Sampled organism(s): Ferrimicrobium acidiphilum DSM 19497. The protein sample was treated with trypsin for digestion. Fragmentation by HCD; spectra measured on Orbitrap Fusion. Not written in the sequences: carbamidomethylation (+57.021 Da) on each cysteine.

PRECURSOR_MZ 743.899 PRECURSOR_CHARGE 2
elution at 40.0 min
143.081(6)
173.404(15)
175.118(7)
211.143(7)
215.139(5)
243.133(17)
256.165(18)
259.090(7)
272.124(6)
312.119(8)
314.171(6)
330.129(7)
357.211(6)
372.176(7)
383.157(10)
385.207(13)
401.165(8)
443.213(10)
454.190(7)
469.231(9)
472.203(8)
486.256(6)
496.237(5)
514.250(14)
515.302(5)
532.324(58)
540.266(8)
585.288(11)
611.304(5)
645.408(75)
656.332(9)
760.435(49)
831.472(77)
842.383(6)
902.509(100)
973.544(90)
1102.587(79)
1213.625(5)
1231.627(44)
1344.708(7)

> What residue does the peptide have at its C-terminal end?
The residue is arginine (R).

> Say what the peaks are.
175.12 y1; 532.32 y4; 645.41 y5; 760.44 y6; 831.47 y7; 902.51 y8; 973.54 y9; 1102.59 y10; 1231.63 y11; 1344.71 y12; 143.08 b2; 256.17 b3; 385.21 b4; 514.25 b5; 585.29 b6; 656.33 b7; 842.38 b9; 515.30 y4-NH3; 1213.63 y11-H2O; 496.24 b5-H2O; 357.21 a4; 486.26 a5; 211.14 int. LP; 215.14 int. LE-CO; 243.13 int. LE; 259.09 int. EE; 272.12 int. EAA; 312.12 int. EEA-H2O; 314.17 int. ALE; 330.13 int. EEA; 372.18 int. LEE; 401.17 int. EEAA; 443.21 int. ALEE

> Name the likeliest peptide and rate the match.
AALEEAAADLPLFR - firm, 99%